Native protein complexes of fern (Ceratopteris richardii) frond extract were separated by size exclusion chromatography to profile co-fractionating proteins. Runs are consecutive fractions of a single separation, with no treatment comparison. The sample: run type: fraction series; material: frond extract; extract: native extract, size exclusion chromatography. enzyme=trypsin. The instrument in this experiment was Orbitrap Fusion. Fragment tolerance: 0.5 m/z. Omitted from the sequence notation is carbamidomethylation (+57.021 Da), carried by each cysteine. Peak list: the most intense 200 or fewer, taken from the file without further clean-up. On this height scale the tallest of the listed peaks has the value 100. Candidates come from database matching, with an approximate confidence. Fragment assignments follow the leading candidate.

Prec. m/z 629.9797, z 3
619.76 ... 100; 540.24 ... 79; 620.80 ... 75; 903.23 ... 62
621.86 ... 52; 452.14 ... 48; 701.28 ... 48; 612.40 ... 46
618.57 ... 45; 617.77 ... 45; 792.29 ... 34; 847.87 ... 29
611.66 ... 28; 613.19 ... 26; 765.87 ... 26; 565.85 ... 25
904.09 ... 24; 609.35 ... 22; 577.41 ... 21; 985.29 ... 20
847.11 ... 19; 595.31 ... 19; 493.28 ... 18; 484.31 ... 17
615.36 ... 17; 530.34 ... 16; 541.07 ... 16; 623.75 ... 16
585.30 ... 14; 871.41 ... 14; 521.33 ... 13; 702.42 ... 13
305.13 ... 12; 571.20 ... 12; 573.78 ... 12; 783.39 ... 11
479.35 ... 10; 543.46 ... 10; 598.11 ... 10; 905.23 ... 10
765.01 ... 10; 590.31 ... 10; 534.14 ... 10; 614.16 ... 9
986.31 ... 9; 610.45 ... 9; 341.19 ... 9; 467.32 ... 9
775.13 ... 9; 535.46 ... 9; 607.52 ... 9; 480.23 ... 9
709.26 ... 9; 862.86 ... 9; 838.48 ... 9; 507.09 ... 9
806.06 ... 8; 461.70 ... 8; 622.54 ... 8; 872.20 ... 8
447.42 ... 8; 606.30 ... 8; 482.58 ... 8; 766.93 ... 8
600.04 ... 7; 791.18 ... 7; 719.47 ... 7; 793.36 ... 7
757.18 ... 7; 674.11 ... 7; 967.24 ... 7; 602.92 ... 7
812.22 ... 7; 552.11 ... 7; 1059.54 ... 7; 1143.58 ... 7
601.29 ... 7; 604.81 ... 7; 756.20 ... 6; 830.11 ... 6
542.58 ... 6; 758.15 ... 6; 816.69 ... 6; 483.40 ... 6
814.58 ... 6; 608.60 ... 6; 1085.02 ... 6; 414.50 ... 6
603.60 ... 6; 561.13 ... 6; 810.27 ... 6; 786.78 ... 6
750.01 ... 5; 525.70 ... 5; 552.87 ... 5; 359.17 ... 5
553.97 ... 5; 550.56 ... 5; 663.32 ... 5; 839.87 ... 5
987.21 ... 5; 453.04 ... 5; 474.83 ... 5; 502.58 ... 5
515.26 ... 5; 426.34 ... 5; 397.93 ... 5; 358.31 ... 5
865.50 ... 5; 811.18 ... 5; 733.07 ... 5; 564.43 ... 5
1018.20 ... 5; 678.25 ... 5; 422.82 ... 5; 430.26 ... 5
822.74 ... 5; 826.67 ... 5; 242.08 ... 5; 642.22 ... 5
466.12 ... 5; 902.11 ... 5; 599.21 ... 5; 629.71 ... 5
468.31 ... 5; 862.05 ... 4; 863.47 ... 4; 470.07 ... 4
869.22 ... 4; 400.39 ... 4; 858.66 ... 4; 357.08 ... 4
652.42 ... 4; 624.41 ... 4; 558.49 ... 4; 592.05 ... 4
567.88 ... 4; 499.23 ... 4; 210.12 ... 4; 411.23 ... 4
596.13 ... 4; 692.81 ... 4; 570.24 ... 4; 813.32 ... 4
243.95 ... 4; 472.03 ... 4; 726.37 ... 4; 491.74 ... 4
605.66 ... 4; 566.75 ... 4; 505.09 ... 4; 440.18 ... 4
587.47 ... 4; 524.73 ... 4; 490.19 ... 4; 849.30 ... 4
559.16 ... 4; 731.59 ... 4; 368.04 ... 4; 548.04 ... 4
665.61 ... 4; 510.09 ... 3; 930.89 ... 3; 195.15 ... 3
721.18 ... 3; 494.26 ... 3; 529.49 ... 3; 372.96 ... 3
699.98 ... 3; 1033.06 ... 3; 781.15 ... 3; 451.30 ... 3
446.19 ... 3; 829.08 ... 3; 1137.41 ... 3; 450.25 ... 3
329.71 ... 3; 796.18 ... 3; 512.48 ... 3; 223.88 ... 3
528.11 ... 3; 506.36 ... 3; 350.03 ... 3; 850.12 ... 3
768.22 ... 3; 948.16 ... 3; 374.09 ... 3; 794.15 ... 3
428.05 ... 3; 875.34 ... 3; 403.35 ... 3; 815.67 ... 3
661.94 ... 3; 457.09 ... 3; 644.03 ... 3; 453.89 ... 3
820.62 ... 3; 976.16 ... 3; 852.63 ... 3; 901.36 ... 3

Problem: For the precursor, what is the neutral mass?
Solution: A neutral mass of 1886.917 Da follows from (m/z − 1.00728) × 3.

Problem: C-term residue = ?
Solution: Residue: lysine (K).

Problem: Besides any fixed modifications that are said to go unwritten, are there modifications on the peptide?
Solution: None to report.

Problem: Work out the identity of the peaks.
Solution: 305.13 is y3, 341.19 is b4-H2O, 359.17 is b4, 452.14 is y8++, 493.28 is b9++, 571.20 is y10++, 577.41 is b11++ or y15+++, 606.30 is y5, 701.28 is y12++, 765.87 is y13++, 783.39 is b14-H2O++, 792.29 is b14++, 871.41 is b16++, 903.23 is y8, 904.09 is y8 13C

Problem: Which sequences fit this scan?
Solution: GTTVKPYTHPAEWDSAK (almost certain)

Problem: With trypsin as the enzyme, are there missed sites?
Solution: Zero.

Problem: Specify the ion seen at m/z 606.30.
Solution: Ion y5 is the peak at m/z 606.30: the last 5 residues (WDSAK), charge 1+.